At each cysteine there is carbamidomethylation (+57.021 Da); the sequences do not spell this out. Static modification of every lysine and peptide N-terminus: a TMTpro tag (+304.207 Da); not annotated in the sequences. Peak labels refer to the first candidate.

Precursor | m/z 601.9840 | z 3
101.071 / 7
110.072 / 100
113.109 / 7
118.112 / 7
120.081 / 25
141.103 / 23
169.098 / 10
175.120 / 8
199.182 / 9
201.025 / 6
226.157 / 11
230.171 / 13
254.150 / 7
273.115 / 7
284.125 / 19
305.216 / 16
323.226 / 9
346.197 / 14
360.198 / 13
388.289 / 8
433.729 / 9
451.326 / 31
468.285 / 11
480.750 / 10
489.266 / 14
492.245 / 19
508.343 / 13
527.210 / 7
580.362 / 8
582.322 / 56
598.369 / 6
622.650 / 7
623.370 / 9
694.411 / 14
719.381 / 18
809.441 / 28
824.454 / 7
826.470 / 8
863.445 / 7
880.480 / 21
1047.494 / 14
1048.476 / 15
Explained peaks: [(451.326, "y1 +K"), (508.343, "y2 +G"), (623.370, "y3 +D"), (824.454, "y5 +NS"), (468.285, "b1 +Y"), (582.322, "b2 +N"), (719.381, "b3 +H"), (360.198, "b3++"), (433.729, "b4++ +F"), (110.072, "imm. H"), (120.081, "imm. F"), (305.216, "cleaved tag")]
Peptide candidates:
1) YNHFNNSDGK, 99%
Mods: only the fixed ones
Elemental formula: C67[13C]14H120N18[15N]4O24
Calculated monoisotopic mass: 1802.9197 Da
Error: +5.8 ppm
Share of listed intensity explained: 47%
Cleavages seen: 8 of 9
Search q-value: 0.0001
Source protein: Major facilitator superfamily domain-containing protein 6 (Mfsd6, Q8CBH5)
Position in protein: 396-405
Neutral mass: 1802.930 Da
Order not shown by the fragments: N6-S7

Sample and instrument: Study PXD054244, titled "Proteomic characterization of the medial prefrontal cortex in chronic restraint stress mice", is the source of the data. The sample was prepared from Mus musculus. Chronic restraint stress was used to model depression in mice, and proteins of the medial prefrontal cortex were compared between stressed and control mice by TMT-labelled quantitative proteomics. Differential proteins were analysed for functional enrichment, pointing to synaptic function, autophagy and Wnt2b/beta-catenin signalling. Recorded for this sample: material: medial prefrontal cortex. Digestion: trypsin. MS instrument: Orbitrap Fusion Lumos.